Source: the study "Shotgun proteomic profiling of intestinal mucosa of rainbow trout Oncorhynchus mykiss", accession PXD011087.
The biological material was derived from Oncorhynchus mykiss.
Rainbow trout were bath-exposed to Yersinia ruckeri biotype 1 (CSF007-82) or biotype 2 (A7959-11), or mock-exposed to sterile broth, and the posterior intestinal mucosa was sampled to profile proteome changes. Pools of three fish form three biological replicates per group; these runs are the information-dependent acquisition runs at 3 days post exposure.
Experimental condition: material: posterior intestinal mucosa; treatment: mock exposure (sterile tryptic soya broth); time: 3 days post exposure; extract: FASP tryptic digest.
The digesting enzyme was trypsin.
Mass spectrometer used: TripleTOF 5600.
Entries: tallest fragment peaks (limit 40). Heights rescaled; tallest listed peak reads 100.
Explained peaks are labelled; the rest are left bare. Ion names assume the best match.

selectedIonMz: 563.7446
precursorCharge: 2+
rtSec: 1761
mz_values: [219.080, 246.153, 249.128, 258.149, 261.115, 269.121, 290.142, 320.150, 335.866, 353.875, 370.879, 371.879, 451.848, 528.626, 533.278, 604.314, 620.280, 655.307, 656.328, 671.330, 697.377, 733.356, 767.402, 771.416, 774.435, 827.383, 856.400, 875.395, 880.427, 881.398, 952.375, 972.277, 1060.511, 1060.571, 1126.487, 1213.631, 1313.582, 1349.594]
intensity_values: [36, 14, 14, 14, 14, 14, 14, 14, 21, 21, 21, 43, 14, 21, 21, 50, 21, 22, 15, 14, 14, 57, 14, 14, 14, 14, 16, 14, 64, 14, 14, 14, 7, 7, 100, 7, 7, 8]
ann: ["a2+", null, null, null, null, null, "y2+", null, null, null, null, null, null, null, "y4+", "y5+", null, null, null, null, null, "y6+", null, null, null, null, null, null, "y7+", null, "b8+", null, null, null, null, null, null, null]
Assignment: DMFEADKDR
Assignment confidence: confident, 99%
Next best: n/a
Elemental formula: C46H71N13O18S
Error: -1.3 ppm
Bonds covered: 6 of 8
Protein: Glucose-6-phosphate isomerase (gpia, A0A8C7PFP7)
Precursor neutral mass: 1125.475 Da
Residues whose order the peaks leave open: D1-M2, D6-K7